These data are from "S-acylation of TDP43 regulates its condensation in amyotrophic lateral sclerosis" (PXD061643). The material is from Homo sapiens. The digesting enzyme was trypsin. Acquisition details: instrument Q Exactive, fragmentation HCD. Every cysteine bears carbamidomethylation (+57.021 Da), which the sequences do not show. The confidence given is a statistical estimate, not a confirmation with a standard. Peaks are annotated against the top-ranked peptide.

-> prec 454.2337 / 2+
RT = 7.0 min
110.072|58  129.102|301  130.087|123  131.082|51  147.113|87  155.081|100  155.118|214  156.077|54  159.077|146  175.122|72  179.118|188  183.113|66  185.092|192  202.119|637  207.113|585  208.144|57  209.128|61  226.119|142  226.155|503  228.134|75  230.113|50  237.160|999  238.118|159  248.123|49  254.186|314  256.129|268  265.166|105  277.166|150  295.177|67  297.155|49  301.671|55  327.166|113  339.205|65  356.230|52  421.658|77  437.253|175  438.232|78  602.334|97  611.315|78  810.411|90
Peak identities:
147.113 → y1+
611.315 → y5+
810.411 → y8+
155.081 → b2+
226.119 → b3+
297.155 → b4+
129.102 → y1-H2O+
130.087 → y1-NH3+
110.072 → H immonium
Proposed peptide: PGAAPTEHK
ID confidence: likely
Also possible: n/a
Precursor neutral mass: 906.453 Da